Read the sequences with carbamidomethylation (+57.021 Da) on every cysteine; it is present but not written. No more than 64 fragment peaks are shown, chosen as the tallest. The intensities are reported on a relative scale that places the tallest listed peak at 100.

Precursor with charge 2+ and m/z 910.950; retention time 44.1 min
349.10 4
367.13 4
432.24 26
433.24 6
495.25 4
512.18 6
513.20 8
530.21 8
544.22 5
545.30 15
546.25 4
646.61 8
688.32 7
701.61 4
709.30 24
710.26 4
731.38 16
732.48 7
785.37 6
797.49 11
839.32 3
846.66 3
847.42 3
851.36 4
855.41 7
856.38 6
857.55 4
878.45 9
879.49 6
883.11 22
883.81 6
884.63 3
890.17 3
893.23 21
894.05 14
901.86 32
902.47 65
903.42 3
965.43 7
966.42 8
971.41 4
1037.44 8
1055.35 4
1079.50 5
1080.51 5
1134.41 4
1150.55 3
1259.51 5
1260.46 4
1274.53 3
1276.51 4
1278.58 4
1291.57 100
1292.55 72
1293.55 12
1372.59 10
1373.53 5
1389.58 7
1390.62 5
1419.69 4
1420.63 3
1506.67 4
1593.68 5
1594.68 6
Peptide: QVSSQPDNSFWIGLSR
Confidence: firm
Alternatives: nothing close
PTMs: none | Chemical formula: C80H121N23O26 | Calculated monoisotopic mass: 1819.8853 Da | Intensity explained: 60% | Measured neutral mass: 1819.885 Da
Assignments:
- y4, 432.24
- y5, 545.30
- y6, 731.38
- y7, 878.45
- y8, 965.43
- y9, 1079.50
- y11, 1291.57
- y12, 1419.69
- y13, 1506.67
- y14, 1593.68
- y14++, 797.49
- b5, 530.21
- b8, 856.38
- b11, 1276.51
- b12, 1389.58
- y11-NH3, 1274.53
- b5-H2O, 512.18
- b5-NH3, 513.20
- b8-NH3, 839.32
- b11-NH3, 1259.51
- b12-NH3, 1372.59
- precursor-H2O++, 901.86
- y4 13C, 433.24
- y5 13C, 546.25
- y6 13C, 732.48
- b8 13C, 857.55
- y7 13C, 879.49
- b11-NH3 13C, 1260.46
- y11 13C, 1292.55
- b12-NH3 13C, 1373.53
- b12 13C, 1390.62
- y12 13C, 1420.63
- y14 13C, 1594.68

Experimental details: Recorded for this sample: run type: standard; material: synthetic tryptic peptide pool. Note that the data were acquired on Orbitrap Fusion ETD with CID fragmentation. Low-resolution MS/MS; allow 0.5 m/z on fragment masses. The sample consists of synthetic peptides.